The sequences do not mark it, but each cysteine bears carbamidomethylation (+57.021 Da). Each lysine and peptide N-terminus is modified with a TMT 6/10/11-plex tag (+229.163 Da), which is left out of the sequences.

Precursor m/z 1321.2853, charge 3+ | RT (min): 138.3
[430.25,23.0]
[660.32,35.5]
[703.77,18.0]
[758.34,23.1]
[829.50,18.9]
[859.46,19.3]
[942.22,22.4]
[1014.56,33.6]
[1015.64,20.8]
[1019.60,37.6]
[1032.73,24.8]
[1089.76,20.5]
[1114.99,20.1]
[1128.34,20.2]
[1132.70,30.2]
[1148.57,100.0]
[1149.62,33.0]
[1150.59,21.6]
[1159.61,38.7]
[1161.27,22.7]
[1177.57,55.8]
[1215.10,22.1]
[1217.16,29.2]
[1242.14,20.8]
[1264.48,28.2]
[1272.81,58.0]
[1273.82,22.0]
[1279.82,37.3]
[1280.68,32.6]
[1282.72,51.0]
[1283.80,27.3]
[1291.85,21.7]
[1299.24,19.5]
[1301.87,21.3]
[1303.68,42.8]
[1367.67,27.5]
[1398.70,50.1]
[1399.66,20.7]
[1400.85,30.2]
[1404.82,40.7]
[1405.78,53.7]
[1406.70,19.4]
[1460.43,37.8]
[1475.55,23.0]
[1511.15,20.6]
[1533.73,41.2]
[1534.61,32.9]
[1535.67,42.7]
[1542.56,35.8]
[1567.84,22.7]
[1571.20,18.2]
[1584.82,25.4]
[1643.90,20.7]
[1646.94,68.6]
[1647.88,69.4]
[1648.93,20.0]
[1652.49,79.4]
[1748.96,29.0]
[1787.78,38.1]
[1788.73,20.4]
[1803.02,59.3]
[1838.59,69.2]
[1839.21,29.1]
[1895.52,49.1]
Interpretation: VVGSADAGQYNLEITDAELSDDASYECQATEAALR
Est. probability: 90%
Mods: only the fixed ones
Calculated mass: 3960.8374 Da
Error: -0.8 ppm
Intensity explained: 42%
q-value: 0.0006
Protein: Kin of IRRE-like protein 1 (KIRREL1, Q96J84)
Organism: Homo sapiens
Observed mass: 3960.834 Da
Order taken from the database: V1-D6, G8-Q9, T15-D21, D22-A23, S24-Y25, Q28-A29, T30-E31, A32-R35
Ions assigned: 430.25 y4, 660.32 y6, 758.34 b6, 829.50 b7, 859.46 y8, 1014.56 b9, 1015.64 b9 iso1, 1019.60 y9, 1148.57 y10, 1149.62 y10 iso1, 1159.61 b10-H2O, 1177.57 b10, 1215.10 y22++, 1279.82 y23++, 1282.72 b23++, 1291.85 b11, 1398.70 y12, 1399.66 y12 iso1, 1404.82 b12, 1533.73 b13, 1534.61 b13 iso1, 1584.82 y14, 1646.94 b14, 1647.88 b14 iso1

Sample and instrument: The sample under study is from Homo sapiens. The proteins had been digested by trypsin. The fragmentation method was CID, and the measurements were made on Orbitrap Fusion. Fragment tolerance: 0.5 m/z.